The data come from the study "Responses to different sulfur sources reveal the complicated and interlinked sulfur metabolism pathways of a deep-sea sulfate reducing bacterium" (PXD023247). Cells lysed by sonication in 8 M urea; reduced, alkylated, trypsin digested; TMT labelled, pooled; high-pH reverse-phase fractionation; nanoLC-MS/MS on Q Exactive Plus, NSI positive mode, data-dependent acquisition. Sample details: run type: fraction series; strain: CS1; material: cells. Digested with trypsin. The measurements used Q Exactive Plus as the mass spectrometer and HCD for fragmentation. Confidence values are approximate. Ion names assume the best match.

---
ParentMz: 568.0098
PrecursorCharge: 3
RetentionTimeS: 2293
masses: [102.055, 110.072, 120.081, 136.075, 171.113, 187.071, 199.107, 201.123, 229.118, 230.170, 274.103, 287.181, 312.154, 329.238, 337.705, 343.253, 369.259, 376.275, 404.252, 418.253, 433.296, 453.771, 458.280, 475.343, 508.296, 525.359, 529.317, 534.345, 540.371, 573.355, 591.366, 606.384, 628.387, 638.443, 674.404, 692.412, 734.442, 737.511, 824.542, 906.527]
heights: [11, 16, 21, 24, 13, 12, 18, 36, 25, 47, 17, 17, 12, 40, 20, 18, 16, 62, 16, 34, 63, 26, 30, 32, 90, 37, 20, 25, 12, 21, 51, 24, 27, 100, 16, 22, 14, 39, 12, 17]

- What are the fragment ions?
  638.443 [b4]; 433.296 [y2]; 376.275 [y1]; 591.366 [y4]; 230.170 [whole tag]; 329.238 [b1]; 737.511 [b5]; 525.359 [b3]; 534.345 [y3]; 692.412 [y5]; 573.355 [y4-H2O]; 337.705 [y5-H2O^2+]; 274.103 [internal-SGE]; 287.181 [y4-H2O^2+]; 674.404 [y5-H2O]; 824.542 [b6]; 187.071 [internal-GE]; 102.055 [imm. E]

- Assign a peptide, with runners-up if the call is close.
  (tmt)-VPVLVSGETGTGK(tmt)
Reliability: 0.99
Could also be: nothing close

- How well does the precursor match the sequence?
  The expected m/z is 568.0099, making the error -0.2 ppm.

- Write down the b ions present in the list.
  b1, b3, b4, b5 and b6.

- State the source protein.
  Sigma-54-dependent Fis family transcriptional regulator (DQK91_17875, A0A6P1ZBT4), residues 158 to 170; number of other genes with the same peptide: 1.

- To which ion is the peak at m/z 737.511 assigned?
  The signal at m/z 737.511 is annotated b5: the first 5 residues (VPVLV), charge 1+.